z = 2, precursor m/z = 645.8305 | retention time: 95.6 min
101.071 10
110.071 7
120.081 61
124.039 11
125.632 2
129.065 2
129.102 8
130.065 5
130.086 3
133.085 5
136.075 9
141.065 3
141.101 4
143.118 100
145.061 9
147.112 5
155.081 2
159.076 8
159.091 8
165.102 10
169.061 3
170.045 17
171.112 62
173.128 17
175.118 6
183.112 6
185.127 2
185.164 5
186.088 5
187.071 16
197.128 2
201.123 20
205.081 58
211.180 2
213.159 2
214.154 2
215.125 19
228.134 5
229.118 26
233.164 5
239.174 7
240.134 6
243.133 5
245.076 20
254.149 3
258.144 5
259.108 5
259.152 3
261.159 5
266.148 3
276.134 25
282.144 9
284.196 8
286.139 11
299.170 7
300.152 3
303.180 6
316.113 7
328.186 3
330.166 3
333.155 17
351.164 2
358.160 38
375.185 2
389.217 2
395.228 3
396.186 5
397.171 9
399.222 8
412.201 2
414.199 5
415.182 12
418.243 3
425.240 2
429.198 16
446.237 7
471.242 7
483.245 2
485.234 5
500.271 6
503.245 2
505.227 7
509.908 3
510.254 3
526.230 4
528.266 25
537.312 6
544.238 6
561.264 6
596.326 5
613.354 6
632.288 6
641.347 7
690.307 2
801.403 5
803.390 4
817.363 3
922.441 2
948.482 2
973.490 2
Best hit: AVIDEIFQGLDA, probability 0.99
Mods: none; Molecular formula: C58H91N13O20; Calculated mass: 1289.6503 Da; Cleavages seen: 9 of 11; Protein match: Protein S100-A12 (S100A12, P80511); Protein positions: 52-63; Organism: Homo sapiens
Annotation: Q immonium at 101.071; F immonium at 120.081; a2 at 143.118; b2 at 171.112; y2-H2O at 187.071; y2 at 205.081; b3 at 284.196; int. GLD at 286.139; int. QGL at 299.170; y3-H2O at 300.152; int. VID at 328.186; int. FQG at 333.155; int. IDE at 358.160; y4 at 375.185; int. IFQ at 389.217; b4 at 399.222; int. QGLD at 414.199; int. IFQG at 446.237; int. IDEI at 471.242; y5-H2O at 485.234; a5 at 500.271; y5 at 503.245; int. DEIF at 505.227; b5-H2O at 510.254; b5 at 528.266; a6 at 613.354; b6 at 641.347; b9 at 973.490

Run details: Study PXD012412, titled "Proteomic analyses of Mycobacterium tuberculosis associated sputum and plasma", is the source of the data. The study covers Mycobacterium tuberculosis and Homo sapiens. Proteins digested by filter-aided sample preparation (FASP) with trypsin; shotgun LC-MS/MS on an Ultimate 3000 nano-LC coupled to a Q Exactive mass spectrometer, data-dependent acquisition. Experimental condition: extract: FASP tryptic digest. Proteolysis: trypsin. Acquisition details: instrument Q Exactive, fragmentation HCD.